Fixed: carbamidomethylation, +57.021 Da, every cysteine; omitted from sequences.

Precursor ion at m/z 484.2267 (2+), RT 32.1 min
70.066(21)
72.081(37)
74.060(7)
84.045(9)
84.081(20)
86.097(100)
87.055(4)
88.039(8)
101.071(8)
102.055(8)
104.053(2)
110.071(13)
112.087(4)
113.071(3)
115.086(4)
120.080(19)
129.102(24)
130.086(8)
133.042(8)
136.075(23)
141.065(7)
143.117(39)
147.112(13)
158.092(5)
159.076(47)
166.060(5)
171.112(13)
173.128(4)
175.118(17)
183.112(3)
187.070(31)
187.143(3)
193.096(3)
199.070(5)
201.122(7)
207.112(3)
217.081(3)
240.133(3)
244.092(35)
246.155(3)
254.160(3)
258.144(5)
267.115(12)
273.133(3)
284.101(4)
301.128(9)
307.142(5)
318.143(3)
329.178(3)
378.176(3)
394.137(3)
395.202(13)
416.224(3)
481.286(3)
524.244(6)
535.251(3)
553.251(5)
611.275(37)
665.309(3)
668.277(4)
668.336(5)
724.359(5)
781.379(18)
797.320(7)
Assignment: DAGLSEGYR, probability 0.99
PTMs: none | Molecular formula: C40H62N12O16 | Precursor error: -1.9 ppm | Intensity explained: 61% | Bonds covered: 6 of 8 | Organism: Sparus aurata
Annotated peaks:
70.066(21) "?"
72.081(37) "?"
74.060(7) "?"
84.045(9) "immonium E-H2O"
84.081(20) "?"
86.097(100) "immonium L/I"
87.055(4) "?"
88.039(8) "a1"
101.071(8) "?"
102.055(8) "immonium E"
104.053(2) "?"
110.071(13) "?"
112.087(4) "immonium R-NH3"
113.071(3) "?"
115.086(4) "?"
120.080(19) "?"
129.102(24) "?"
130.086(8) "?"
133.042(8) "?"
136.075(23) "immonium Y"
141.065(7) "?"
143.117(39) "int(GL-CO)"
147.112(13) "?"
158.092(5) "y1-NH3"
159.076(47) "a2"
166.060(5) "?"
171.112(13) "int(GL)"
173.128(4) "int(LS-CO)"
175.118(17) "y1"
183.112(3) "int(LS-H2O)"
187.070(31) "b2"
187.143(3) "?"
193.096(3) "?"
199.070(5) "int(SE-H2O)"
201.122(7) "int(LS)"
207.112(3) "?"
217.081(3) "int(SE)"
240.133(3) "int(GLS-H2O)"
244.092(35) "b3"
246.155(3) "?"
254.160(3) "?"
258.144(5) "int(GLS)"
267.115(12) "?"
273.133(3) "?"
284.101(4) "?"
301.128(9) "?"
307.142(5) "?"
318.143(3) "?"
329.178(3) "int(AGLS)"
378.176(3) "y3-NH3"
394.137(3) "?"
395.202(13) "y3"
416.224(3) "?"
481.286(3) "?"
524.244(6) "y4"
535.251(3) "?"
553.251(5) "?"
611.275(37) "y5"
665.309(3) "?"
668.277(4) "?"
668.336(5) "?"
724.359(5) "y6"
781.379(18) "y7"
797.320(7) "?"

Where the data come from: Source species: Sparus aurata. Sample details: material: skin mucus; treatment: hypoxia. Enzyme used for proteolysis: trypsin. The measurements were made on Q Exactive.